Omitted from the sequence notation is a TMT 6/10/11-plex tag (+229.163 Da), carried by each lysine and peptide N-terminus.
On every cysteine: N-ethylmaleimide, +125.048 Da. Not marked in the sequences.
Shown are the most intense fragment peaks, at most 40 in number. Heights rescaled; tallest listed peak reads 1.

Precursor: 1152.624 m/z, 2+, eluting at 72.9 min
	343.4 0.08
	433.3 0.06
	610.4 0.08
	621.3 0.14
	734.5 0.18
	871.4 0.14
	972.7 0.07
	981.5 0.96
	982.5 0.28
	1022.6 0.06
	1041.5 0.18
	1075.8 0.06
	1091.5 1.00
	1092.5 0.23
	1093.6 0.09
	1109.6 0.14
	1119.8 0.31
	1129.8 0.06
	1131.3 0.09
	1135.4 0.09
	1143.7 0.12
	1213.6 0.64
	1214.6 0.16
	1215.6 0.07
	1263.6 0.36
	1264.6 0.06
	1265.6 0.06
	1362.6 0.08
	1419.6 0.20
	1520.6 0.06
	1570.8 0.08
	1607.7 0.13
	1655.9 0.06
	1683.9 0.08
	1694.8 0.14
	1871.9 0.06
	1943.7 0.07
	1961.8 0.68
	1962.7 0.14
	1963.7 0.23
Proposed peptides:
1. IPGISSTGVGDGGNELGMGK | confident
Modifications: only the fixed ones
Calculated monoisotopic mass: 2303.2197 Da
Share of listed intensity explained: 78%
Protein match: D-glutamate cyclase, mitochondrial (Dglucy, Q8BH86)
Species: Mus musculus
Observed mass: 2303.233 Da
Order not fixed by the main ion series: P2-I4, G10-D11, G12-E15, G17-M18, G19-K20
Peak identities:
	343.4 0.08 "b_1"
	433.3 0.06 "y_2"
	610.4 0.08 "b_4"
	621.3 0.14 "y_4"
	734.5 0.18 "y_5"
	871.4 0.14 "?"
	972.7 0.07 "y_19-H2O^2"
	981.5 0.96 "y_19^2"
	982.5 0.28 "?"
	1022.6 0.06 "?"
	1041.5 0.18 "b_9"
	1075.8 0.06 "?"
	1091.5 1.00 "y_9"
	1092.5 0.23 "y_9 isotope"
	1093.6 0.09 "?"
	1109.6 0.14 "?"
	1119.8 0.31 "?"
	1129.8 0.06 "?"
	1131.3 0.09 "?"
	1135.4 0.09 "?"
	1143.7 0.12 "prec-H2O^2"
	1213.6 0.64 "b_11"
	1214.6 0.16 "b_11 isotope"
	1215.6 0.07 "?"
	1263.6 0.36 "y_11"
	1264.6 0.06 "y_11 isotope"
	1265.6 0.06 "?"
	1362.6 0.08 "y_12"
	1419.6 0.20 "y_13"
	1520.6 0.06 "y_14"
	1570.8 0.08 "b_15"
	1607.7 0.13 "y_15"
	1655.9 0.06 "a_16"
	1683.9 0.08 "b_16"
	1694.8 0.14 "y_16"
	1871.9 0.06 "b_18"
	1943.7 0.07 "y_19-H2O"
	1961.8 0.68 "y_19"
	1962.7 0.14 "y_19 isotope"
	1963.7 0.23 "?"

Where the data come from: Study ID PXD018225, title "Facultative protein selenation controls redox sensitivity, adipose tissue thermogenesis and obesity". Sample: Mus musculus. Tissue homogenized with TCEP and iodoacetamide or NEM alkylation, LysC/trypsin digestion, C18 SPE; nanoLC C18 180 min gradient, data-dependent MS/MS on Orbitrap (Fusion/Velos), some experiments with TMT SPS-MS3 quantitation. The proteins underwent trypsin digestion. Fragmentation by CID; spectra measured on LTQ Orbitrap Velos. Fragment m/z values are accurate only to about 0.5.